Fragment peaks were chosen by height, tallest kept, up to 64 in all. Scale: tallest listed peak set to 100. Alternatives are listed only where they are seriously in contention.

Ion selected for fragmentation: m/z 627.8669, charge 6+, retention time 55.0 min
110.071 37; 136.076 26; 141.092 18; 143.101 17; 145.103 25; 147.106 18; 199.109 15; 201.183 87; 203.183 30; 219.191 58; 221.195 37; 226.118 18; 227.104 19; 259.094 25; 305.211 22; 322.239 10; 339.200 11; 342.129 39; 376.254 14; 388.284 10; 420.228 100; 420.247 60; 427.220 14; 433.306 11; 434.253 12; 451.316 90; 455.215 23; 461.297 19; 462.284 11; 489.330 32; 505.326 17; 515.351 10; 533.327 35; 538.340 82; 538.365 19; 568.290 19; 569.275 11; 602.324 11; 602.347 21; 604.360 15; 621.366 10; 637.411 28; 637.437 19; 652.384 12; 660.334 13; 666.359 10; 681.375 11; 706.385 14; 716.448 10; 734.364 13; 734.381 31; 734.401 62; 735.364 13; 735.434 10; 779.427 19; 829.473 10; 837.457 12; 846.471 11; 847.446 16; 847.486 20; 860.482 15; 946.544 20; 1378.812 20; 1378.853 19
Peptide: [iTRAQ8plex]-DLSNLVK[iTRAQ8plex]PEDIITSEHLTTLLAIVSK[iTRAQ8plex]
Posterior probability: 90%
Molecular formula: C148[13C]21H289N40[15N]3O51
Calculated mass: 3761.1958 Da
Error: -10.1 ppm
Intensity explained: 40%
Bond coverage: 10 of 25
Neutral mass: 3761.158 Da
Residues the ladder does not order: S3-N4, P8-D10, I11-I23
Fragment ions: 110.071 is immonium H, 305.211 is intact tag, 342.129 is PED internal, 420.247 is b1, 433.306 is y1-H2O, 451.316 is y1, 455.215 is PEDI internal, 505.326 is a2, 515.351 is y7-H2O^2, 533.327 is b2, 538.340 is y2, 602.347 is b3-H2O, 637.411 is y3, 734.401 is b4, 829.473 is b5-H2O, 847.486 is b5, 860.482 is b10^2, 946.544 is b6, 1378.853 is b7

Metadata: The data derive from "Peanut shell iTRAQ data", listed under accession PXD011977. Material from Arachis hypogaea was analysed. Experimental condition: run type: fraction series; material: shell; extract: high-pH reversed-phase peptide fraction; itraq channels: mixed treatment conditions. The digestion used trypsin. The measurements were made on TripleTOF 5600.